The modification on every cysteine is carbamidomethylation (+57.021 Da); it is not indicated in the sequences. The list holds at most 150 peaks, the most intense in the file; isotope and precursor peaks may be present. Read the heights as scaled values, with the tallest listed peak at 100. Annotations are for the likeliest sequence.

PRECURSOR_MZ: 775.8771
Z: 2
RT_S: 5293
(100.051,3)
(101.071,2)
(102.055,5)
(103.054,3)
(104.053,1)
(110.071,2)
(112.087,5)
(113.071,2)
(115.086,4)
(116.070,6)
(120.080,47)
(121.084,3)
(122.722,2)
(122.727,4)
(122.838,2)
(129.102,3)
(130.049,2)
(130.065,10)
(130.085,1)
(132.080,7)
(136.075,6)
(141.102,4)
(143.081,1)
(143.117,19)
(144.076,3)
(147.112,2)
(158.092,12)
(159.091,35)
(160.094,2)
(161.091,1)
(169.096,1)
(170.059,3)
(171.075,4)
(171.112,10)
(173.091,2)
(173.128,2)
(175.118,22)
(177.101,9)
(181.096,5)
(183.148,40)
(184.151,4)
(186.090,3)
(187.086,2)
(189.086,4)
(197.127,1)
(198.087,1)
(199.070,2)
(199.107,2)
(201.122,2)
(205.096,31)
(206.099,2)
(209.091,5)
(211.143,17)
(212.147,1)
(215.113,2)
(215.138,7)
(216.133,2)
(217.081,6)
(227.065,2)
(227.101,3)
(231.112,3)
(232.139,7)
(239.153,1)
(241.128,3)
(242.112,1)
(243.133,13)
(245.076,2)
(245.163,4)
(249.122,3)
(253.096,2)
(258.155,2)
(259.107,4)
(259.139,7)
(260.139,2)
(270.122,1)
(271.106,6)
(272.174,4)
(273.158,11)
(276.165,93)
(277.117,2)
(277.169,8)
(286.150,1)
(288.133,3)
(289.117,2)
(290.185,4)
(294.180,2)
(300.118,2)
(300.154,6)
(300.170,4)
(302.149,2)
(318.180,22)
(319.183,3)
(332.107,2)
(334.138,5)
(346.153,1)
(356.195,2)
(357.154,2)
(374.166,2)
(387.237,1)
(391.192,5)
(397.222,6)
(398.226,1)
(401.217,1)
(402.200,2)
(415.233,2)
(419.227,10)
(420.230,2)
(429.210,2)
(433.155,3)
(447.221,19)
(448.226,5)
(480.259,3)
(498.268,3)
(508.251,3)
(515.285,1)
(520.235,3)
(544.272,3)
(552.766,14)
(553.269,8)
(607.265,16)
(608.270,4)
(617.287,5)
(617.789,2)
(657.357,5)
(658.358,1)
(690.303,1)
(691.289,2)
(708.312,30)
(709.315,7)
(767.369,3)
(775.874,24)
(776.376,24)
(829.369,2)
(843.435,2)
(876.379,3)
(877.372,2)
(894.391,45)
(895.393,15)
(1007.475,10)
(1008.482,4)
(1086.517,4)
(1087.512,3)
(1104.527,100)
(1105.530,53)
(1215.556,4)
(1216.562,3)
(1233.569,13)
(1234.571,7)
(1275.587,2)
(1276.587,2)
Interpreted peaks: y1 +R at 175.118, y2 +T at 276.165, y3 +D at 391.192, y4 +E at 520.235, y5 +S at 607.265, y6 +T at 708.312, y7 +W at 894.391, y8 +I at 1007.475, y9 +P at 1104.527, y9++ at 552.766, y10 +E at 1233.569, y10++ at 617.287, b2 +FG at 205.096, b3 +I at 318.180, b4 +E at 447.221, b5 +P at 544.272, b6 +I at 657.357, b7 +W at 843.435, b11 at 1275.587, y1-NH3 at 158.092, y2-H2O at 258.155, y2-NH3 at 259.139, y3-NH3 at 374.166, y6-H2O at 690.303, y6-NH3 at 691.289, y7-H2O at 876.379, y7-NH3 at 877.372, y9-H2O at 1086.517, y10-H2O at 1215.556, b2-H2O at 187.086, b3-H2O at 300.170, b4-H2O at 429.210, a2 at 177.101, a3 at 290.185, a4 at 419.227, precursor++ at 775.874, internal-GI-CO at 143.117, internal-TS-CO at 161.091, internal-TS-H2O at 171.075, internal-GI at 171.112, internal-PI-CO at 183.148, internal-TS at 189.086, internal-SE-H2O at 199.070, internal-EP-CO at 199.107, internal-EP-H2O at 209.091, internal-PI at 211.143, internal-IE-CO at 215.138, internal-SE at 217.081, internal-ED-H2O at 227.065, internal-EP at 227.101, internal-IE at 243.133, internal-ED at 245.076, internal-WT-CO at 260.139, internal-WT-H2O at 270.122, internal-WT at 288.133, internal-GIE at 300.154, internal-SED at 332.107, internal-PIW at 397.222, internal-IWT at 401.217, internal-TSED at 433.155, internal-PIWT at 498.268, imm E at 102.055, imm R-NH3 at 112.087, imm F at 120.080, imm W at 159.091, imm F M+1 at 121.084, imm W M+1 at 160.094, internal-PI-CO M+1 at 184.151, b2 M+1 at 206.099, internal-PI M+1 at 212.147, y2 M+1 at 277.169, b3 M+1 at 319.183, internal-PIW M+1 at 398.226, a4 M+1 at 420.230, b4 M+1 at 448.226, y9++ M+1 at 553.269, y5 M+1 at 608.270, y10++ M+1 at 617.789, b6 M+1 at 658.358, y6 M+1 at 709.315, precursor++ M+1 at 776.376, y7 M+1 at 895.393, y8 M+1 at 1008.482, y9-H2O M+1 at 1087.512, y9 M+1 at 1105.530, y10-H2O M+1 at 1216.562, y10 M+1 at 1234.571, b11 M+1 at 1276.587
Assignment: FGIEPIWTSEDTR [99%]
Mods: none | Monoisotopic mass: 1549.7413 Da | Error: -1.0 ppm | Explained intensity: 84% | Bonds covered: 11 of 12 | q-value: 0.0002 | Species: Brugia malayi | Stretches of unproven order: F1-G2

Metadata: The sample analysed here came from Brugia malayi. The sample: material: microfilariae; time: microfilariae; treatment: PNGase F deglycosylation in 18O water; extract: total tryptic peptides (no enrichment). The digesting enzyme was trypsin. The spectra come from Q Exactive, and fragmentation was by HCD.